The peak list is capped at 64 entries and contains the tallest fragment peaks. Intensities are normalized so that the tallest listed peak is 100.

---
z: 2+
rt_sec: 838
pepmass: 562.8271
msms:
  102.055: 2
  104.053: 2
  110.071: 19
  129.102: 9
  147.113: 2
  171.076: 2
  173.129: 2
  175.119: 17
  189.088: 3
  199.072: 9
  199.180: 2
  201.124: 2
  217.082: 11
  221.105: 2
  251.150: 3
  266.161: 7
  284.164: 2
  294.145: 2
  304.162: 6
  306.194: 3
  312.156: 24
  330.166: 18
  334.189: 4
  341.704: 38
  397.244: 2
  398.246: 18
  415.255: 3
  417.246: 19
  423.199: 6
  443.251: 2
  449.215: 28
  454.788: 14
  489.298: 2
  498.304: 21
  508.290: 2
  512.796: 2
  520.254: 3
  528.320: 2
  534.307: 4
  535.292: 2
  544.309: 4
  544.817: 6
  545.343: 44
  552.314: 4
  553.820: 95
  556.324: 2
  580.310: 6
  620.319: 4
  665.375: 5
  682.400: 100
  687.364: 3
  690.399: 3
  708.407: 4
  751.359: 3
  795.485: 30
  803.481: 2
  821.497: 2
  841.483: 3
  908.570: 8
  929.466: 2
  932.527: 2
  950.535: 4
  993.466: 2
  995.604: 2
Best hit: ESLIHKIER
Match probability: 0.99
Modified residues: none; Formula: C49H85N15O15; Calculated mass: 1123.6350 Da; Precursor error: +4.2 ppm; Matched intensity: 84%; Taxon: Methanococcus maripaludis; Neutral mass: 1123.640 Da; Residues whose order the peaks leave open: none
Fragment assignments:
| m/z | ion |
|---|---|
| 175.119 | y1 |
| 304.162 | y2 |
| 417.246 | y3 |
| 545.343 | y4 |
| 682.400 | y5 |
| 341.704 | y5(2+) |
| 795.485 | y6 |
| 398.246 | y6(2+) |
| 908.570 | y7 |
| 454.788 | y7(2+) |
| 995.604 | y8 |
| 498.304 | y8(2+) |
| 217.082 | b2 |
| 330.166 | b3 |
| 443.251 | b4 |
| 580.310 | b5 |
| 708.407 | b6 |
| 821.497 | b7 |
| 950.535 | b8 |
| 528.320 | y4-NH3 |
| 665.375 | y5-NH3 |
| 489.298 | y8-H2O(2+) |
| 199.072 | b2-H2O |
| 312.156 | b3-H2O |
| 690.399 | b6-H2O |
| 803.481 | b7-H2O |
| 932.527 | b8-H2O |
| 102.055 | a1 |
| 189.088 | a2 |
| 415.255 | a4 |
| 552.314 | a5 |
| 553.820 | parent-H2O(2+) |
| 173.129 | internal SL-CO |
| 201.124 | internal SL |
| 251.150 | internal IH |
| 266.161 | internal HK |
| 508.290 | internal HKIE |
| 110.071 | immonium H |

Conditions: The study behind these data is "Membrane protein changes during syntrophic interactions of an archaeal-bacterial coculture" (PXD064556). Organisms in this study: Nitratidesulfovibrio vulgaris str. Hildenborough and Methanococcus maripaludis S2. Conditions of this sample: treatment: monoculture; material: whole cells; medium: CCMA medium, anaerobic, 37 °C; time: stationary phase. Proteins were proteolysed with trypsin. Mass spectrometer Orbitrap Exploris 480, fragmentation HCD.